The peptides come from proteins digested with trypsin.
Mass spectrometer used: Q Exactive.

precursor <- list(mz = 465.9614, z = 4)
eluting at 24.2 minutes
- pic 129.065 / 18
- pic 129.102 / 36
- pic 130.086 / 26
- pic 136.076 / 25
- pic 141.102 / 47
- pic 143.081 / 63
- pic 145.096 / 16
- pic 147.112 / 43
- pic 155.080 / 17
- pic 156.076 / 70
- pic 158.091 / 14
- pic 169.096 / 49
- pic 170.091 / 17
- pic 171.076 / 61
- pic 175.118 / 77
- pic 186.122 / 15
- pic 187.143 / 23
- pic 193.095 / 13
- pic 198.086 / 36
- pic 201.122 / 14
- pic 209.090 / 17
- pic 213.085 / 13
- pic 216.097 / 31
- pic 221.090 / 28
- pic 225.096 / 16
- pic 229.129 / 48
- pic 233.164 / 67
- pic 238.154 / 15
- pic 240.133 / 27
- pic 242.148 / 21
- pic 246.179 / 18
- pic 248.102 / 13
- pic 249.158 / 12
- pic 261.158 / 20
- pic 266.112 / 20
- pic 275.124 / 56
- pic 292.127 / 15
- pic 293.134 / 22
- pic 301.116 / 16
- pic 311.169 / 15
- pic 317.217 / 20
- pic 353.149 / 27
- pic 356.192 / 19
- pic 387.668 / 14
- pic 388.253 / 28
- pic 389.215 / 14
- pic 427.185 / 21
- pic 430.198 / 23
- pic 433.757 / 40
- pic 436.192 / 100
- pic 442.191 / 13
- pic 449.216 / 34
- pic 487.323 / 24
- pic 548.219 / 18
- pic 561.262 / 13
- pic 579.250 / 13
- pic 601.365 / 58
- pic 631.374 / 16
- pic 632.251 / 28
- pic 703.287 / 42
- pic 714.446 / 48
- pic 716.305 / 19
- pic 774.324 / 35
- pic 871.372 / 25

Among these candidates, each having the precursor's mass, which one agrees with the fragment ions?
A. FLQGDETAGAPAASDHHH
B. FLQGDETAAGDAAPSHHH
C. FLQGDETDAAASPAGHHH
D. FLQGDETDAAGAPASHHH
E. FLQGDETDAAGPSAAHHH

(A)

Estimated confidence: 99%
Fragment assignments: y1 (156.076), a2 (233.164), int APA (240.133), b2 (261.158), y2-18 (275.124), y2 (293.134), int APAA (311.169), y7^2 (387.668), b3 (389.215), y8-18^2 (427.185), y3 (430.198), y8^2 (436.192), int PAASD (442.191), b5 (561.262), int PAASDH (579.250), y5 (632.251), y6 (703.287), y7 (774.324), y8 (871.372)